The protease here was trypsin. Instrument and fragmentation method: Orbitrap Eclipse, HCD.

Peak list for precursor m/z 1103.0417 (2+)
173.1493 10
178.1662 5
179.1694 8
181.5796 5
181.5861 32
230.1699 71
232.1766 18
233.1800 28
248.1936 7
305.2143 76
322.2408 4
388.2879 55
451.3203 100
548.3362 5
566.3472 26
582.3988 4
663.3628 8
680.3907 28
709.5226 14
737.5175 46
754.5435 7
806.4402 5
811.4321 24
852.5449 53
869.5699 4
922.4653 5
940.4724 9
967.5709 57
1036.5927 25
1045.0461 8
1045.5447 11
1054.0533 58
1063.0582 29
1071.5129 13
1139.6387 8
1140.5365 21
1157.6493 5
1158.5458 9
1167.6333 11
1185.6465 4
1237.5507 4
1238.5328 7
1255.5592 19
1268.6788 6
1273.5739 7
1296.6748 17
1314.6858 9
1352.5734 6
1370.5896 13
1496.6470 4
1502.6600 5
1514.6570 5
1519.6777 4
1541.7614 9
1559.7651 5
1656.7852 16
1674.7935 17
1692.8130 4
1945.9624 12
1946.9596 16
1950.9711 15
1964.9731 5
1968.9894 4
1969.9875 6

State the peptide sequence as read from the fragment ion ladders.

Precursor: m/z 1103.0417; charge: 2+; neutral mass: 2204.069 Da.

y ions, from the C-terminus, starting at water plus a proton (19.018):
y1 451.3203: +432.3025 = K(+304.21)
y2 566.3472: +115.0269 = D
y3 680.3907: +114.0435 = N
y4 811.4321: +131.0414 = M
y5 940.4724: +129.0403 = E
y6 1071.5129: +131.0405 = M
Gap from the last y ion to MH+: 1133.56 = unidentified residues

b ladder, read from the N-terminal end, beginning with a proton (1.007):
b1 737.5175: +736.5102 = K(+304.21) with the terminal +304.21
b2 852.5449: +115.0274 = D
b3 967.5709: +115.0260 = D

The complement of y 1071.5129 lies 167.00 from b 967.5709: S(+79.97)

[TMTpro]-K[TMTpro]DDS[Phospho]MEMNDK[TMTpro] is the matched peptide, and its calculated mass is 2204.068 Da.

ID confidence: high, 99%
Explained peaks:
* 305.2143 = whole tag
* 451.3203 = y_1
* 548.3362 = y_2-18
* 566.3472 = y_2
* 663.3628 = y_3-17
* 680.3907 = y_3
* 709.5226 = a_1
* 737.5175 = b_1
* 811.4321 = y_4
* 852.5449 = b_2
* 922.4653 = y_5-18
* 940.4724 = y_5
* 967.5709 = b_3
* 1036.5927 = b_4-98
* 1054.0533 = precursor-98^2
* 1071.5129 = y_6
* 1140.5365 = y_7-98
* 1167.6333 = b_5-98
* 1255.5592 = y_8-98
* 1296.6748 = b_6-98
* 1370.5896 = y_9-98
* 1541.7614 = b_8-98
* 1656.7852 = b_9-98